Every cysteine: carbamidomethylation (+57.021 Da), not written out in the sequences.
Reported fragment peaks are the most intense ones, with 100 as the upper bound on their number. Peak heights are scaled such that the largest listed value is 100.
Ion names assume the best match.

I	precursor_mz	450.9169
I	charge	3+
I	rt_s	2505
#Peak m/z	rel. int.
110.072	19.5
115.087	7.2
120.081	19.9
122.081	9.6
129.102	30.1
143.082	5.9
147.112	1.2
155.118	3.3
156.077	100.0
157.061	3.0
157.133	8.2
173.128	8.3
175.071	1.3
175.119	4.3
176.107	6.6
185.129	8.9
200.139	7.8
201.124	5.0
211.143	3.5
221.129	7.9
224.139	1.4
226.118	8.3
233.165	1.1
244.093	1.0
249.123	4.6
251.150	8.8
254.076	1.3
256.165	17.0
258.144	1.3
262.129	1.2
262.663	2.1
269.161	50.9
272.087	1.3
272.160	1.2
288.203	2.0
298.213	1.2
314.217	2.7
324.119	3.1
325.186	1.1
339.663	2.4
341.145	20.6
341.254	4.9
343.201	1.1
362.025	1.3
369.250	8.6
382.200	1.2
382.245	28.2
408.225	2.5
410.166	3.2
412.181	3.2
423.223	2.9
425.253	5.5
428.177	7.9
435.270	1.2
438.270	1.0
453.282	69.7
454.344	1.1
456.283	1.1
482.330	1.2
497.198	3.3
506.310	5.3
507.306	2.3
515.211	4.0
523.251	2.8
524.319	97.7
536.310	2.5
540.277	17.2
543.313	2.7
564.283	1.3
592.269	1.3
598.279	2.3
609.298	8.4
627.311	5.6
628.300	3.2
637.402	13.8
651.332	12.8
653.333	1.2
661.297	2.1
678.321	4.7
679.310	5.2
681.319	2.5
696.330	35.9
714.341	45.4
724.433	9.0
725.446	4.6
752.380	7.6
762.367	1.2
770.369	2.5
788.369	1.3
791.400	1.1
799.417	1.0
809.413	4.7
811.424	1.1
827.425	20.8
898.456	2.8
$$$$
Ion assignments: {"y1": 156.077, "y5": 524.319, "y4": 453.282, "y2": 269.161, "b7": 714.341, "b7-18": 696.330, "y3": 382.245, "b8": 827.425, "int PQD": 341.145, "imm. H": 110.072, "b5": 540.277, "int LAA": 256.165, "y6": 637.402, "y7": 724.433, "int LA": 185.129, "y2-18": 251.150, "int LAAI": 369.250, "b6-18": 609.298, "int PQ": 226.118, "int SL-28": 173.128, "int LA-28": 157.133, "int PQDS": 428.177, "b2": 200.139, "int AA-28": 115.087, "int AA": 143.082, "b6": 627.311, "b4": 425.253, "int SL": 201.124, "b8-18": 809.413, "int PQDSS": 515.211, "int APQD": 412.181, "int SS-18": 157.061, "b5-17": 523.251, "b9": 898.456, "b4-17": 408.225, "y5(2+)": 262.663, "int SS": 175.071, "b5-17(2+)": 262.129, "y4-18": 435.270, "int AIL": 298.213, "int SLA": 272.160, "int QD": 244.093}
Peptide: KAPQDSSLAAILH (near certain, 99%)
Mods: none; Precursor mass error: -1.1 ppm; Bond coverage: 10 of 12; Neutral mass: 1349.729 Da

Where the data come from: The sample was taken from Homo sapiens. Fragmentation was carried out by HCD.